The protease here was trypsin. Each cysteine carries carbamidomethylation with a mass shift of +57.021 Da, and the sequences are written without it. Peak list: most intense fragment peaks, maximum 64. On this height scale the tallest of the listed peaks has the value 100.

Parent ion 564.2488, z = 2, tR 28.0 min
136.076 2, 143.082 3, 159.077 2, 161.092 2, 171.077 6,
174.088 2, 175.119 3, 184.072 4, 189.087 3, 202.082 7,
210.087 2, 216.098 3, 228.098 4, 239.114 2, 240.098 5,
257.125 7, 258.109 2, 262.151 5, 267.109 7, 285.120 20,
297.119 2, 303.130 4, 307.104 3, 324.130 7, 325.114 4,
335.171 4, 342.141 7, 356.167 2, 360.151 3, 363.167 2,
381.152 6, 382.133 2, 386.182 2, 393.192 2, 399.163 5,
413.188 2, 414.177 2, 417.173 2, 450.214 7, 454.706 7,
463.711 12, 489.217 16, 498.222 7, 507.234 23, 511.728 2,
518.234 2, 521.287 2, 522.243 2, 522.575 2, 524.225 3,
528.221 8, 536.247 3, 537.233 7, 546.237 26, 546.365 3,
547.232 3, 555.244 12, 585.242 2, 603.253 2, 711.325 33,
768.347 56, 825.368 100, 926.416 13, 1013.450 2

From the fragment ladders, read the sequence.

Precursor record: m/z 564.2488 | charge 2+ | neutral mass 1126.483 Da.

y ions read from the C-terminal end; the starting point is water plus a proton (19.018):
y1 175.119: +156.101 = R
y2 262.151: +87.032 = S
y3 393.192: +131.041 = M
y4 450.214: +57.022 = G
y5 507.234: +57.020 = G
y7 711.325: +204.091 = possibly F + G
y8 768.347: +57.022 = G
y9 825.368: +57.021 = G
y10 926.416: +101.048 = T
y11 1013.450: +87.034 = S
Remaining mass between the last y ion and MH+: 114.04 = possibly N, or G + G

b series, reading in from the N-terminus, initial value a proton (1.007):
b 202.082: +201.075 = possibly N + S
b 303.130: +101.048 = T
b 360.151: +57.021 = G
b 417.173: +57.022 = G

These singly charged ions give only part of the sequence: [114.04 Da]STGG[204.091 Da]GGMSR.

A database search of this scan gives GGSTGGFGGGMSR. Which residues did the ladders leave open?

GG accounts for the 114.04 gap (calc. 114.043).
FG accounts for the 204.091 gap (calc. 204.090).
The whole peptide comes to 1126.483 Da, against 1126.483 measured.

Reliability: almost certain, 99%
Fragment ions:
ion	m/z
y1	175.119
y2	262.151
y3	393.192
y4	450.214
y5	507.234
y7	711.325
y7^2	356.167
y8	768.347
y9	825.368
y9^2	413.188
y10	926.416
y10^2	463.711
y11	1013.450
b3	202.082
b4	303.130
b5	360.151
b6	417.173
y6-NH3	547.232
y10-H2O^2	454.706
y11-H2O^2	498.222
b3-H2O	184.072
b4-H2O	285.120
b5-H2O	342.141
b6-H2O	399.163
b7-H2O	546.237
b8-H2O	603.253
a3	174.088
p-H2O^2	555.244
internal-TG	159.077
internal-ST-CO	161.092
internal-ST-H2O	171.077
internal-ST	189.087
internal-TGG	216.098
internal-TGGF	363.167